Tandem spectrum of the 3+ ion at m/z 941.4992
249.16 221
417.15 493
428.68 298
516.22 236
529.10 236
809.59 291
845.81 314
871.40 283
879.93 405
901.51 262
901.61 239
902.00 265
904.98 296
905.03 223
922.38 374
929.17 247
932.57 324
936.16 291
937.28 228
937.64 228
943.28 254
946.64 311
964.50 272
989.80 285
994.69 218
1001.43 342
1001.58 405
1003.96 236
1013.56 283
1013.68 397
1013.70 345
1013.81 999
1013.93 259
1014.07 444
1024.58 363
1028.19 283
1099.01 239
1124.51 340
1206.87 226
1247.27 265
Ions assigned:
901.51	y15++
1024.58	y17++ +FV
417.15	b3 +[Acetyl]-MDQ
516.22	b4 +V
922.38	b7 +MQF
ID: [Acetyl]-MDQVMQFVEPSRQFVKDSIRLVK
Assignment confidence: weak, 60%
Precursor neutral mass: 2821.476 Da

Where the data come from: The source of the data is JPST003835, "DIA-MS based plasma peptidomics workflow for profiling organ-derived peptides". Sample from Mus musculus. Conditions of this sample: material: pancreas; extract: endogenous peptide extract. The peptides were not produced by a protease digestion step. Analysis was carried out on timsTOF HT.